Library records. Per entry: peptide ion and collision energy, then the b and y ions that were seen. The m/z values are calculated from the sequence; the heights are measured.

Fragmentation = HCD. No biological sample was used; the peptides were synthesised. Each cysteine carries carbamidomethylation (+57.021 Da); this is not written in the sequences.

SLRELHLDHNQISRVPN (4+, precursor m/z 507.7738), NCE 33
peak 133.0608 / 17 (y1)
peak 201.1234 / 4 (b2)
peak 230.1135 / 28 (y2)
peak 329.1819 / 3 (y3)
peak 343.2032 / 5 (y6++)
peak 357.2245 / 6 (b3)
peak 367.8648 / 8 (b9+++)
peak 368.7086 / 17 (b6++)
peak 405.8792 / 39 (b10+++)
peak 407.2325 / 1 (y7++)
peak 425.2507 / 5 (b7++)
peak 448.5653 / 38 (b11+++)
peak 482.7642 / 24 (b8++)
peak 485.2831 / 8 (y4)
peak 486.2671 / 23 (b4)
peak 514.9427 / 2 (y13+++)
peak 515.2707 / 2 (b13+++)
peak 532.7834 / 5 (y9++)
peak 551.2936 / 46 (b9++)
peak 567.3044 / 34 (b14+++)
peak 572.3151 / 100 (y5)
peak 590.2969 / 3 (y10++)
peak 599.3511 / 17 (b5)
peak 600.3272 / 9 (b15+++)
peak 608.3151 / 48 (b10++)
peak 646.8389 / 9 (y11++)
peak 672.3444 / 26 (b11++)
peak 685.3992 / 48 (y6)
peak 715.3684 / 2 (y12++)
peak 736.4100 / 8 (b6)
peak 813.4577 / 11 (y7)
peak 849.4941 / 7 (b7)
peak 927.5007 / 3 (y8)
peak 964.5211 / 17 (b8)

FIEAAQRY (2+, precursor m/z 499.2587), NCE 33
peak 182.0812 / 4 (y1)
peak 261.1598 / 13 (b2)
peak 338.1823 / 3 (y2)
peak 390.2024 / 3 (b3)
peak 466.2408 / 5 (y3)
peak 537.2780 / 13 (y4)
peak 608.3151 / 33 (y5)
peak 737.3577 / 100 (y6)
peak 850.4418 / 8 (y7)

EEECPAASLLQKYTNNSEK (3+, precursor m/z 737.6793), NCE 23
peak 259.0925 / 4 (b2)
peak 388.1351 / 2 (b3)
peak 548.1657 / 2 (b4)
peak 612.8146 / 1 (y10++)
peak 669.3566 / 2 (y11++)
peak 692.3210 / 1 (y6)
peak 712.8726 / 12 (y12++)
peak 748.3912 / 11 (y13++)
peak 783.9097 / 5 (y14++)
peak 832.4361 / 100 (y15++)
peak 855.3843 / 2 (y7)
peak 912.4515 / 16 (y16++)
peak 976.9727 / 15 (y17++)

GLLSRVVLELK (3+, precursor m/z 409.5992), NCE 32
peak 147.1128 / 61 (y1)
peak 171.1128 / 23 (b2)
peak 260.1969 / 64 (y2)
peak 371.2289 / 9 (b4)
peak 389.2395 / 5 (y3)
peak 428.7844 / 2 (y7++)
peak 472.3004 / 40 (y8++)
peak 502.3235 / 9 (y4)
peak 528.8424 / 100 (y9++)
peak 601.3920 / 4 (y5)
peak 626.3984 / 3 (b6)
peak 700.4603 / 3 (y6)
peak 943.5935 / 1 (y8)

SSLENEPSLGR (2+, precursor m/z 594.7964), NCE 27
peak 175.0713 / 6 (b2)
peak 175.1190 / 2 (y1)
peak 232.1404 / 10 (y2)
peak 265.1583 / 1 (y5++)
peak 288.1554 / 7 (b3)
peak 345.2245 / 3 (y3)
peak 417.1980 / 10 (b4)
peak 432.2565 / 4 (y4)
peak 451.2223 / 2 (y8++)
peak 507.7644 / 13 (y9++)
peak 529.3093 / 100 (y5)
peak 531.2409 / 3 (b5)
peak 551.2804 / 2 (y10++)
peak 658.3519 / 20 (y6)
peak 660.2835 / 10 (b6)
peak 772.3948 / 58 (y7)
peak 901.4374 / 42 (y8)
peak 1014.5214 / 8 (y9)